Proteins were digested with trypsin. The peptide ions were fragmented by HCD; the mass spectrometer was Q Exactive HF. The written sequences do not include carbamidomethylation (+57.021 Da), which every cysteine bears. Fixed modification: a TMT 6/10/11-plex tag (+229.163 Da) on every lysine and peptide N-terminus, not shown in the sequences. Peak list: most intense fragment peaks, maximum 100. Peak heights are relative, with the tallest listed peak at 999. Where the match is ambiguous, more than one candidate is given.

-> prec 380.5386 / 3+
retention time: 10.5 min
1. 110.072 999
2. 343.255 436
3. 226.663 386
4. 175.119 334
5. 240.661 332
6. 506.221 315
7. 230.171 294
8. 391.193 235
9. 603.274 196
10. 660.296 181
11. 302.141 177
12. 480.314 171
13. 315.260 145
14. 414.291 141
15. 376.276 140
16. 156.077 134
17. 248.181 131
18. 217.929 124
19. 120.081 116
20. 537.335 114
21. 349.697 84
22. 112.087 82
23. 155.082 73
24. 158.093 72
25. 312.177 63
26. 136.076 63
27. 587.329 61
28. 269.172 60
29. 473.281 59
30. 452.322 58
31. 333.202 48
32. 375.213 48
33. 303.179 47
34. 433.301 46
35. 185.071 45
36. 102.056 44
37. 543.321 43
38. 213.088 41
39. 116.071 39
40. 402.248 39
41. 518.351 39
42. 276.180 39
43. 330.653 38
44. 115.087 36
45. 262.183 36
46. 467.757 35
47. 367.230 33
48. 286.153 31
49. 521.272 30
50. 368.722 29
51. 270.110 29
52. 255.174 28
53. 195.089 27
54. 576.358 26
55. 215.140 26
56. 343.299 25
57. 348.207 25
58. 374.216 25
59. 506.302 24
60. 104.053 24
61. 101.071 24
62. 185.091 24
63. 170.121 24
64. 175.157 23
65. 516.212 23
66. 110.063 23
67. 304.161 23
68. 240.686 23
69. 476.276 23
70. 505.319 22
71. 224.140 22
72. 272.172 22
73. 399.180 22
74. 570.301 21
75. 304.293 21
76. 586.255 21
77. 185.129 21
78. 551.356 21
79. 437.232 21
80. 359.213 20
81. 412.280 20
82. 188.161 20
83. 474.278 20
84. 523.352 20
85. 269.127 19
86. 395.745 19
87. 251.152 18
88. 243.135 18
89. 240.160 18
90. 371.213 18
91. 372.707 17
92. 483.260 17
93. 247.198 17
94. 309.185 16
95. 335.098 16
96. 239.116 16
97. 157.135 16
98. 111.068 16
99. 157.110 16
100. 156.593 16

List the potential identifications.
LHGPDSER [99%]

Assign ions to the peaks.
immonium H at 110.072, b1 at 343.255, y1 at 175.119, b2++ at 240.661, y4 at 506.221, tag ion at 230.171, y3 at 391.193, y5 at 603.274, y6 at 660.296, y5++ at 302.141, b2 at 480.314, a1 at 315.260, b3 at 537.335, immonium R-NH3 at 112.087, int GP at 155.082, y1-NH3 at 158.093, b3++ at 269.172, a2 at 452.322, b5++ at 375.213, immonium E at 102.056, int PD at 213.088, y6++ at 330.653, y2-H2O at 286.153, int GPD at 270.110, int HG at 195.089, int PD-CO at 185.091, y2 at 304.161, y7++ at 399.180, precursor++ at 570.301, y1-H2O at 157.110